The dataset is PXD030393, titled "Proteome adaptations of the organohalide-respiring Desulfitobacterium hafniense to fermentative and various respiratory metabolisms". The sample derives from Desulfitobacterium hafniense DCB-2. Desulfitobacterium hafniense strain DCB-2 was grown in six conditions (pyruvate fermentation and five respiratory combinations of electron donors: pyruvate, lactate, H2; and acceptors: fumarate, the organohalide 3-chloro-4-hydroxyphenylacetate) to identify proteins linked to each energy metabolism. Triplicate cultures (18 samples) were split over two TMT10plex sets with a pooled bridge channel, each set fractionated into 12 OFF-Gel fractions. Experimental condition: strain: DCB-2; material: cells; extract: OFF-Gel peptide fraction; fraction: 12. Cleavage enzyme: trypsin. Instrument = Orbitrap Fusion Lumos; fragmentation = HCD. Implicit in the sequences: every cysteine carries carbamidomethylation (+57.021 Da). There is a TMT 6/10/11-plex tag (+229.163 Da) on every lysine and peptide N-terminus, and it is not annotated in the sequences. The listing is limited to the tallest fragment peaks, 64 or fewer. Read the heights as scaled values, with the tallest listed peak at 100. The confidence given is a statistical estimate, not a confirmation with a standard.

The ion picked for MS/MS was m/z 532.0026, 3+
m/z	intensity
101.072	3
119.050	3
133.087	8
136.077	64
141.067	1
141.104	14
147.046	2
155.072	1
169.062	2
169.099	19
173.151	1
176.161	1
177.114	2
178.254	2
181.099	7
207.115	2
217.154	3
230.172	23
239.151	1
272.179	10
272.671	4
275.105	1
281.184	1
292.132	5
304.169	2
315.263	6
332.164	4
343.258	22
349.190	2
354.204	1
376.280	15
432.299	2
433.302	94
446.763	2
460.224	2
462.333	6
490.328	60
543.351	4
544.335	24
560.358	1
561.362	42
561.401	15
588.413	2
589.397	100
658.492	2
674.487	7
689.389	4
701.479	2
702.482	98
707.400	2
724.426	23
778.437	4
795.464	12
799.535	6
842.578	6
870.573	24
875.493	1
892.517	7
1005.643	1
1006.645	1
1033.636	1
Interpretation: LFVLPAYQGK, probability 99%
Calculated monoisotopic mass: 1592.9696 Da | Bond coverage: 9 of 9 | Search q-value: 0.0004 | Taxon: Desulfitobacterium hafniense | Precursor neutral mass: 1592.986 Da
Fragment assignments: 376.28 [y1] | 433.30 [y2] | 217.15 [y2^2] | 561.36 [y3] | 281.18 [y3^2] | 724.43 [y4] | 795.46 [y5] | 892.52 [y6] | 446.76 [y6^2] | 343.26 [b1] | 490.33 [b2] | 589.40 [b3] | 702.48 [b4] | 799.54 [b5] | 870.57 [b6] | 1033.64 [b7] | 543.35 [y3-18] | 544.34 [y3-17] | 272.67 [y3-17^2] | 707.40 [y4-17] | 354.20 [y4-17^2] | 778.44 [y5-17] | 875.49 [y6-17] | 315.26 [a1] | 462.33 [a2] | 561.40 [a3] | 674.49 [a4] | 842.58 [a6] | 1005.64 [a7] | 141.10 [internal-PA-28] | 169.10 [internal-PA] | 292.13 [internal-YQ] | 332.16 [internal-PAY] | 460.22 [internal-PAYQ] | 101.07 [imm. Q] | 136.08 [imm. Y] | 230.17 [whole tag] | 1006.65 [a7 13C]